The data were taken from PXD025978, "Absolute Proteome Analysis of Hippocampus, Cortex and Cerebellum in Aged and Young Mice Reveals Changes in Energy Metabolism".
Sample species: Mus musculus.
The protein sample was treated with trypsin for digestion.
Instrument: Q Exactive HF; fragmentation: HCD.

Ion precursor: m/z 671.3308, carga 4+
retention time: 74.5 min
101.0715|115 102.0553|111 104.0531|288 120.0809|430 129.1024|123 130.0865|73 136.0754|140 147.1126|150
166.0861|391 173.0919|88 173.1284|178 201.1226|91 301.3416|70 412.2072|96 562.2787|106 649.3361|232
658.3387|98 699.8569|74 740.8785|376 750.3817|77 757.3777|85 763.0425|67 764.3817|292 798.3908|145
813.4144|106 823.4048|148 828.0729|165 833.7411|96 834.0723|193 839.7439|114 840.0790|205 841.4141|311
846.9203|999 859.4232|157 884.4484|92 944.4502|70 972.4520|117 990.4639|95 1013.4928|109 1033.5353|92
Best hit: EANIRSTSMPDSGRPAFRVVDTEF (0.90)
Modified residues: none | Error: +2.7 ppm | Protein: Cyclin-dependent kinase 16 (Cdk16, Q04735) | Organism: Mus musculus | Neutral mass: 2681.294 Da | Order not fixed by the main ion series: E1-A2, N3-S8, S12-D21, T22-E23
Ion assignments:
101.0715|115 [none] 102.0553|111 [a1] 104.0531|288 [imm. M] 120.0809|430 [imm. F] 129.1024|123 [none] 130.0865|73 [none] 136.0754|140 [none] 147.1126|150 [none]
166.0861|391 [y1] 173.0919|88 [a2] 173.1284|178 [none] 201.1226|91 [none] 301.3416|70 [none] 412.2072|96 [none] 562.2787|106 [none] 649.3361|232 [none]
658.3387|98 [none] 699.8569|74 [none] 740.8785|376 [y13^2+] 750.3817|77 [none] 757.3777|85 [none] 763.0425|67 [b21^3+] 764.3817|292 [none] 798.3908|145 [y14^2+]
813.4144|106 [none] 823.4048|148 [none] 828.0729|165 [y22^3+] 833.7411|96 [none] 834.0723|193 [none] 839.7439|114 [b23^3+] 840.0790|205 [b23^3+ 13C] 841.4141|311 [b8-H2O]
846.9203|999 [y15^2+] 859.4232|157 [b8] 884.4484|92 [none] 944.4502|70 [none] 972.4520|117 [b9-H2O] 990.4639|95 [b9] 1013.4928|109 [none] 1033.5353|92 [none]